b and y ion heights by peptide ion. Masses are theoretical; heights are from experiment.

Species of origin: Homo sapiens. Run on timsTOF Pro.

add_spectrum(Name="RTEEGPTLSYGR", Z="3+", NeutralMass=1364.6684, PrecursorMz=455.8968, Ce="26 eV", mzs=[232.1404,258.1561,298.1635,386.1852,387.1987,395.2037,397.2138,482.2358,490.2458,516.2413,573.2627,595.3198,605.2910,696.3675,771.3632,793.4203,850.4418,884.4472], intensities=[17,8,25,23,23,32,31,71,15,41,100,67,19,25,22,15,12,20], ann=["y2","b2","y5++","b7++","b3","y3","y7++","y4","y9++","b4","b5","y5","y11++","y6","b7","y7","y8","b8"])

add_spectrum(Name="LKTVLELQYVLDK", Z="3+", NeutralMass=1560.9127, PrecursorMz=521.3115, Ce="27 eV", mzs=[242.1863,262.1397,375.2238,439.7527,442.3024,474.2922,555.3865,637.3555,684.4291,724.9216,765.4141,797.5131,878.4982,925.5717,1007.5408], intensities=[62,37,100,56,8,51,47,89,99,36,94,41,28,38,45], ann=["b2","y2","y3","y7++","b4","y4","b5","y5","b6","y12++","y6","b7","y7","b8","y8"])

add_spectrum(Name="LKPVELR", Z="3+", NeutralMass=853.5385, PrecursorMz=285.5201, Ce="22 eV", mzs=[209.1264,288.2030,417.2456,516.3140,613.3668], intensities=[71,90,100,52,69], ann=["y3++","y2","y3","y4","y5"])

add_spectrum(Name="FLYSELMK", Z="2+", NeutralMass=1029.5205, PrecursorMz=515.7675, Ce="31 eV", mzs=[391.2374,520.2800,607.3120,770.3753,883.4594], intensities=[80,62,96,100,60], ann=["y3","y4","y5","y6","y7"])

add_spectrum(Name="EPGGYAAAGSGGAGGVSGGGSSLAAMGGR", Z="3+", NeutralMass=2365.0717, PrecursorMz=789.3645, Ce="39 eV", mzs=[289.1619,420.2024,491.2395,562.2766,575.2460,646.2831,675.3607,762.3927,774.3417,849.4247,861.3737,906.4462,918.3952,963.4677,975.4166,1020.4891,1046.4537,1103.4752,1107.5211,1160.4967,1259.5651], intensities=[52,55,42,8,45,36,100,50,41,32,52,62,44,46,36,36,44,45,48,8,35], ann=["y3","y4","y5","y6","b6","b7","y7","y8","b9","y9","b10","y10","b11","y11","b12","y12","b13","b14","y13","b15","b16"])

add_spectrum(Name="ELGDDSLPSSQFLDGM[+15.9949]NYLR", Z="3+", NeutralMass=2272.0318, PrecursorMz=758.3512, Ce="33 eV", mzs=[288.2030,385.1867,451.2664,530.2093,565.3093,572.7764,617.2413,636.8057,712.3447,730.3254,769.3661,772.3641,828.9061,872.4222,884.3931,914.4102,997.4772,1001.4422,1129.5007,1144.5455,1276.5692,1389.6532], intensities=[80,43,72,54,69,53,37,36,58,100,33,82,61,33,61,26,28,31,23,36,67,15], ann=["y2","y6++","y3","b5","y4","y9++","b6","y10++","y5","b7","y6","y13++","y14++","y15++","y7","b9","y8","b10","b11","y9","b12","b13"])

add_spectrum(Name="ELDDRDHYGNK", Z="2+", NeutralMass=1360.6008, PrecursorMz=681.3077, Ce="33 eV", mzs=[261.1557,318.1772,481.2405,618.2994,629.2889,881.3748,1119.4813], intensities=[43,63,44,91,35,100,9], ann=["y2","y3","y4","y5","b5","b7","y9"])

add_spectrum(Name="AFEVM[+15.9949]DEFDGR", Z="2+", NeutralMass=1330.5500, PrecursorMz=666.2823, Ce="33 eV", mzs=[219.1128,232.1404,347.1674,348.1554,494.2358,623.2784,738.3053,838.3287,885.3407,984.4091,985.3972,1113.4517], intensities=[43,88,26,57,56,79,100,32,66,40,40,31], ann=["b2","y2","y3","b3","y4","y5","y6","b7","y7","y8","b8","y9"])

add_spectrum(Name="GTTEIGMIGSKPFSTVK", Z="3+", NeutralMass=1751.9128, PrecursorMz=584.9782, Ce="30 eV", mzs=[502.2508,532.3110,559.2722,581.3293,626.3419,678.3821,682.8840,747.4053,797.9291,893.5091,950.5306], intensities=[7,79,53,31,100,7,67,51,39,22,39], ann=["b5","y10++","b6","y5","y12++","y6","y13++","y14++","y15++","y8","y9"])

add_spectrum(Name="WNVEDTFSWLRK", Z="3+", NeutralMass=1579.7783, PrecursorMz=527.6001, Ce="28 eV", mzs=[303.2139,416.2980,469.2664,591.3011,602.3773,640.8353,689.4093,697.8568,745.3151,836.4777,937.5254,1052.5524,1181.5950], intensities=[100,50,58,49,52,48,46,77,20,28,23,45,28], ann=["y2","y3","y7++","y9++","y4","y10++","y5","y11++","b6","y6","y7","y8","y9"])